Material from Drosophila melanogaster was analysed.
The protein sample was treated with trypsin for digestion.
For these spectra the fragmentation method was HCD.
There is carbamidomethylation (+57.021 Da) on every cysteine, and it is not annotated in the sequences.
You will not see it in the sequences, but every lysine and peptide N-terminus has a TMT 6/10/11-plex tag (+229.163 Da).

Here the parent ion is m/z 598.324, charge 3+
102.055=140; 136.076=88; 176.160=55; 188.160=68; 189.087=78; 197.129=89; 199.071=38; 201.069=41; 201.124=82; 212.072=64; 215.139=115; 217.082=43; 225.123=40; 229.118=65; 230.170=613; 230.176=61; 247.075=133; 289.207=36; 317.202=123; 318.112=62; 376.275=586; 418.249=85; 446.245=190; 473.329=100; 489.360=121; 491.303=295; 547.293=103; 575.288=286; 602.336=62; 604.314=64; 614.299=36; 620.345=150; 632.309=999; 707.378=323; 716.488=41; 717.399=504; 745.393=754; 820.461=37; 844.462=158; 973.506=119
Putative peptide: SEEGLVEISEDK [firm, 99%]
Elemental formula: C71[13C]8H131N15[15N]2O29; Intensity explained: 85%; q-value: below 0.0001; From protein: La protein homolog (La, P40796); Location: 113-124; Taxon: Drosophila melanogaster; Measured neutral mass: 1791.950 Da
Explained peaks:
632.309 → b(4)
745.393 → b(5)
230.170 → cleaved tag
376.275 → y(1)
717.399 → a(5)
707.378 → y(4)
491.303 → y(2)
575.288 → b(3)
446.245 → b(2)
844.462 → b(6)
620.345 → y(3)
102.055 → immonium E
317.202 → b(1)
973.506 → b(7)
547.293 → a(3)
418.249 → a(2)
201.124 → int(IS)
189.087 → int(SE-CO)
229.118 → int(VE)
604.314 → a(4)
602.336 → y(3)-H2O
217.082 → int(SE)
199.071 → int(SE-H2O)
820.461 → y(5)
614.299 → b(4)-H2O
289.207 → a(1)